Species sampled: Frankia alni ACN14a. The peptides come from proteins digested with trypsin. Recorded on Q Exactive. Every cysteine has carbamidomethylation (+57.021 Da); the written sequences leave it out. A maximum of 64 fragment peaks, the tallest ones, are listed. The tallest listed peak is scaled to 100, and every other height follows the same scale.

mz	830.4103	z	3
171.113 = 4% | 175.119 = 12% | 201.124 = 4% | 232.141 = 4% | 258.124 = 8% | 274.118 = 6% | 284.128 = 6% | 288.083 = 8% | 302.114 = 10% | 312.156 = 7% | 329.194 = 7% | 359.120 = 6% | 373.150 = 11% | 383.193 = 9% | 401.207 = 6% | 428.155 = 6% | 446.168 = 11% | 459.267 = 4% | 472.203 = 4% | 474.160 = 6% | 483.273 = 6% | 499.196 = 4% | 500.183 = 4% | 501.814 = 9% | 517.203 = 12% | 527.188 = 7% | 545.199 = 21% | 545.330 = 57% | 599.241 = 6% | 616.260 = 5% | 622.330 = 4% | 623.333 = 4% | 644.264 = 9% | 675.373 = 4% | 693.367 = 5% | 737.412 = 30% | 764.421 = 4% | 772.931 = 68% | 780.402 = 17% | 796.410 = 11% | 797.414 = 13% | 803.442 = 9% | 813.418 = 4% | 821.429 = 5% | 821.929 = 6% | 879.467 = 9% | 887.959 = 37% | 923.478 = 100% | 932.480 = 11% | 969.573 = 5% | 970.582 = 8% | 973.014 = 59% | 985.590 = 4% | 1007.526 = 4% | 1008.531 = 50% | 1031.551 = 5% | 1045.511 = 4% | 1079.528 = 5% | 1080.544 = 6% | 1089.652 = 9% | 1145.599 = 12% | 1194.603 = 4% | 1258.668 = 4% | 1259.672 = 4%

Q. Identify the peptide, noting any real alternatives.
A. GDDWAVADDAPATDSPPPIRLPGR - very high, 99%

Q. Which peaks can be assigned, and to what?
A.
| m/z | ion |
|---|---|
| 175.12 | y1 |
| 232.14 | y2 |
| 329.19 | y3 |
| 501.81 | y9++ |
| 1089.65 | y10 |
| 545.33 | y10++ |
| 737.41 | y14++ |
| 772.93 | y15++ |
| 887.96 | y17++ |
| 923.48 | y18++ |
| 973.01 | y19++ |
| 1008.53 | y20++ |
| 288.08 | b3 |
| 474.16 | b4 |
| 545.20 | b5 |
| 644.26 | b6 |
| 985.59 | y9-NH3 |
| 764.42 | y15-NH3++ |
| 821.93 | y16-NH3++ |
| 527.19 | b5-H2O |
| 446.17 | a4 |
| 517.20 | a5 |
| 171.11 | AV internal |
| 258.12 | WA internal |
| 274.12 | DW-CO internal |
| 302.11 | DW internal |
| 373.15 | DWA internal |
| 472.20 | PATDS internal |

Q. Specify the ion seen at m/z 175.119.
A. m/z 175.119 is y1: the last residue (R), charge 1+.

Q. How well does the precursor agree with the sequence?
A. Theoretical m/z 830.4067; mass error +4.3 ppm.